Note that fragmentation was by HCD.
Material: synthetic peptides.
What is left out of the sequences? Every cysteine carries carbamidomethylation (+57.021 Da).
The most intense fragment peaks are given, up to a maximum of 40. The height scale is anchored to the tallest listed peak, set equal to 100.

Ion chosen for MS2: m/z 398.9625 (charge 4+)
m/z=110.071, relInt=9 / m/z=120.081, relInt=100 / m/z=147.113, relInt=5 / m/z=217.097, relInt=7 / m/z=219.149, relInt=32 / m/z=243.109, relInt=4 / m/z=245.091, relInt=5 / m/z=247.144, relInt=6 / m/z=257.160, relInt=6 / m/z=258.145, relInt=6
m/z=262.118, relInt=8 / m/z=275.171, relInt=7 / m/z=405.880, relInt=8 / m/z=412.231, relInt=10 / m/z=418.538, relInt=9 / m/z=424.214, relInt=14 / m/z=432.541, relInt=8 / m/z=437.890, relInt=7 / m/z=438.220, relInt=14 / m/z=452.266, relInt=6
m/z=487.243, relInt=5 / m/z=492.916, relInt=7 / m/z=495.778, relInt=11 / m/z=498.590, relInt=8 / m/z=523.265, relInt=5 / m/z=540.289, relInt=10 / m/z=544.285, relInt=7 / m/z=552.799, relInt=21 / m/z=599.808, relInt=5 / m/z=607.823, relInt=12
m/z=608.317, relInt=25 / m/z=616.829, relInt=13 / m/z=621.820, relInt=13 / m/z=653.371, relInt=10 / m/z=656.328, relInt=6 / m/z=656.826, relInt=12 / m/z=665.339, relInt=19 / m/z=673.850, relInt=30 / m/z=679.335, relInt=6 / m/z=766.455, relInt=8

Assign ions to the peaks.
147.113 = y1 +K, 275.171 = y2 +Q, 412.231 = y3 +H, 540.289 = y4 +Q, 653.371 = y5 +I, 766.455 = y6 +L, 452.266 = y7^2 +H, 495.778 = y8^2 +S, 552.799 = y9^2 +N, 616.829 = y10^2 +Q, 673.850 = y11^2 +N, 498.590 = y12^3 +F, 247.144 = b2 +VF, 257.160 = y2-H2O, 258.145 = y2-NH3, 523.265 = y4-NH3, 544.285 = y9-NH3^2, 607.823 = y10-H2O^2, 608.317 = y10-NH3^2, 665.339 = y11-NH3^2, 219.149 = a2, 243.109 = int NQ, 262.118 = int FN, 110.071 = imm. H, 120.081 = imm. F

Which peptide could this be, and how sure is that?
VFNQNSHLIQHQK
Conf.: very high

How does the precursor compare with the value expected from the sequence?
Expected m/z 398.9628; deviation -0.6 ppm.